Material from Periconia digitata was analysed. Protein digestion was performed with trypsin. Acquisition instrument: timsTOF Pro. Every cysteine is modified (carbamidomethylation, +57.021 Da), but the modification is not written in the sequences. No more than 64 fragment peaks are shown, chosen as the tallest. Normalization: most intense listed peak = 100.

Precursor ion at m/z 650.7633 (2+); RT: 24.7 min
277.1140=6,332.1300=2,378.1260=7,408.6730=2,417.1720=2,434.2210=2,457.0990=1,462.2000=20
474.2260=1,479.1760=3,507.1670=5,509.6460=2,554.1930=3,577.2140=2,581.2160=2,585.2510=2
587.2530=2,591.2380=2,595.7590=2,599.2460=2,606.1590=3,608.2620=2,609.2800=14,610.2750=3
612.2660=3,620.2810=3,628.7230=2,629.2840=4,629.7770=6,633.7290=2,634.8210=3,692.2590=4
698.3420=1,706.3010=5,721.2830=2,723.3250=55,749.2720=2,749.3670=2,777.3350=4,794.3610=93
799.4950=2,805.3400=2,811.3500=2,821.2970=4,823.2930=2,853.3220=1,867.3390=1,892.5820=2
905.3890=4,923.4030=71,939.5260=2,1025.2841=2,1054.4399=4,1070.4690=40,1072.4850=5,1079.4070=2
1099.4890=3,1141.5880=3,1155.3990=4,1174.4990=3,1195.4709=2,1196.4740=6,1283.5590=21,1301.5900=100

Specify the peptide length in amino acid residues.
It contains 11 residues.

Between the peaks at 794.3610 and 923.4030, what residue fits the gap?
They sit 129.0420 apart, and that matches glutamate (E) (residue mass 129.0426).

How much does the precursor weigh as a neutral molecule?
It is 1299.512 Da, since (m/z − 1.00728) × 2 gives that value.

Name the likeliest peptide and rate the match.
DDFEANFEEGK (confidence 0.99)

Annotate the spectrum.
277.1140: int(FE)
378.1260: b3+
462.2000: y8++
479.1760: a4+
507.1670: b4+
609.2800: y5+
706.3010: y6-NH3+
723.3250: y6+
777.3350: y7-NH3+
794.3610: y7+
821.2970: b7-H2O+
905.3890: y8-H2O+
923.4030: y8+
1070.4690: y9+